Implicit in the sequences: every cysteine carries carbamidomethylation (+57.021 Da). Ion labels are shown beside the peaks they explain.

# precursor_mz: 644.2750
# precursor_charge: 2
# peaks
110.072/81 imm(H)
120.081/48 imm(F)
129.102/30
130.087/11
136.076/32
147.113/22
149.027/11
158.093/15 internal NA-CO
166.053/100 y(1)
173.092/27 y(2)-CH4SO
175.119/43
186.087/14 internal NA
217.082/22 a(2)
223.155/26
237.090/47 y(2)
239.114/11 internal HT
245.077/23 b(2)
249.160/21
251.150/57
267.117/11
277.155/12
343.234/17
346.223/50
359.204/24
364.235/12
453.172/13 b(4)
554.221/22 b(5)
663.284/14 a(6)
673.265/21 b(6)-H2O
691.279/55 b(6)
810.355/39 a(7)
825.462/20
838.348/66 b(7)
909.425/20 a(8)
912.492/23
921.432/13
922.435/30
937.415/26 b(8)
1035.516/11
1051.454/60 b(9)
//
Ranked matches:
1. DEAHTHFVNAM(ox)	0.99
Mods: oxidation on M11
Monoisotopic mass: 1286.5350 Da
Cleavages seen: 8 of 10
Peptide ends: one end was not made by the enzyme
Order taken from the database: D1-E2, A3-H4

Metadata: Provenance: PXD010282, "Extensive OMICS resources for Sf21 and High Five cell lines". Organisms in this study: Spodoptera frugiperda and Trichoplusia ni. Experimental condition: strain: Sf21; material: cells; extract: tryptic peptides, high pH reversed-phase prefractionated; method: MaxQuant Andromeda peak list, HCD FTMS. Digestion protease: trypsin. Processing: isotope clusters collapsed and converted to charge 1; other peaks left as measured.